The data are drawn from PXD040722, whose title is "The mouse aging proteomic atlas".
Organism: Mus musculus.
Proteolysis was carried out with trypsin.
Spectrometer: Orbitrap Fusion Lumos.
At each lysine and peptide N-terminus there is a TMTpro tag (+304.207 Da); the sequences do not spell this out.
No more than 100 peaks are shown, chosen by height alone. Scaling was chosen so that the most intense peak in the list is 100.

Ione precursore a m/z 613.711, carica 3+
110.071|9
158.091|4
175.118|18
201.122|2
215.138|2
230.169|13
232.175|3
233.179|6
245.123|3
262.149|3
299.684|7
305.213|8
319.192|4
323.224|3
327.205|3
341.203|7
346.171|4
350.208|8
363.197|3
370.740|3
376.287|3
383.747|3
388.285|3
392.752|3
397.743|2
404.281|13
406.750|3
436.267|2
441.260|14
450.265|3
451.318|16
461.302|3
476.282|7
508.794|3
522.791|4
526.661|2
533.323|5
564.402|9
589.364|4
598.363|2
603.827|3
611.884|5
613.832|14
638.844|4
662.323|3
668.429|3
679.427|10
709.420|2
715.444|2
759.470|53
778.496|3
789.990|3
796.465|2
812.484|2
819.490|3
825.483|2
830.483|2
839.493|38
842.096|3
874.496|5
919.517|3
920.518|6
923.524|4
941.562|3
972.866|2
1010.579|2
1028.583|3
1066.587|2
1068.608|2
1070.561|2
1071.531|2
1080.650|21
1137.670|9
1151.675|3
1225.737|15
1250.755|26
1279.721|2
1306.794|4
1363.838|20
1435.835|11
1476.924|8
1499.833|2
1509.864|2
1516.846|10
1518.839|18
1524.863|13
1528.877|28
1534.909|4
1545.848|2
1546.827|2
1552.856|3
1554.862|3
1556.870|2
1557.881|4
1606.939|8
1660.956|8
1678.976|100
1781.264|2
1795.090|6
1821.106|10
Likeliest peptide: VEKDGLILTSR, 0.99
Modifications: only the fixed ones; Theoretical neutral mass: 1838.1122 Da; Share of listed intensity explained: 31%; Bonds covered: 10 of 10; Protein match: Parkinson disease protein 7 homolog (Park7, Q99LX0); Protein positions: 146-156; Measured neutral mass: 1838.111 Da
Assignments: y7 = 759.47; b6 = 1250.76; b4 = 1080.65; b7 = 1363.84; y1 = 175.12; b1 = 404.28; y10 = 1435.84; b5 = 1137.67; b8 = 1476.92; whole tag = 305.21; y4 = 476.28; y8 = 874.50; b2 = 533.32; y9 = 1306.79; y3-NH3 = 346.17; y5 = 589.36; y1-NH3 = 158.09; y2-NH3 = 245.12; y3 = 363.20; y2 = 262.15; a1 = 376.29; y9³⁺ = 436.27; y10-H2O²⁺ = 709.42